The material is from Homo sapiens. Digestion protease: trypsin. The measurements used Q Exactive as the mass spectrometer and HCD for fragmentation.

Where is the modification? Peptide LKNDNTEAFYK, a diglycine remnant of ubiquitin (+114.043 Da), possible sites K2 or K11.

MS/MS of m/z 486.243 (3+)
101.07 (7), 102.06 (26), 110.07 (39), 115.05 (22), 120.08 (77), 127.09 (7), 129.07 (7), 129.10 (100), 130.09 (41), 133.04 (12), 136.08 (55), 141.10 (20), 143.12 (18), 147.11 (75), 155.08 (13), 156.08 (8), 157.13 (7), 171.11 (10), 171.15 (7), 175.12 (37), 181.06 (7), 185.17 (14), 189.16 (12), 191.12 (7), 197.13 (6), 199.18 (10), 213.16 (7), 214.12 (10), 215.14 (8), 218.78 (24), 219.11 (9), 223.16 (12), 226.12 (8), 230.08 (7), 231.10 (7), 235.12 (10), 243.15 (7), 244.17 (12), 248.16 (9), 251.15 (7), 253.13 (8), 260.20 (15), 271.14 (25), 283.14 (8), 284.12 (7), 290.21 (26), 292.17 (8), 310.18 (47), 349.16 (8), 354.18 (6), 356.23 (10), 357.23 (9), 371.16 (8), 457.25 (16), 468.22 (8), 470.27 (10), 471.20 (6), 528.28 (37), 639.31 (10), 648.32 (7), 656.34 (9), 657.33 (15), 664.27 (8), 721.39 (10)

For y1 at 147.11, y2 at 310.18 and y4 at 528.28, K2 gives a match and placement on K11 gives none. The modification is assigned to K2: LK[GG]NDNTEAFYK.

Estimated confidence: 0.99
Peak labels: 102.06 imm. E | 120.08 imm. F | 129.10 y1-H2O | 130.09 y1-NH3 | 136.08 imm. Y | 147.11 y1 | 292.17 y2-H2O | 310.18 y2 | 356.23 b2 | 457.25 y3 | 470.27 b3 | 528.28 y4 | 639.31 y5-H2O | 657.33 y5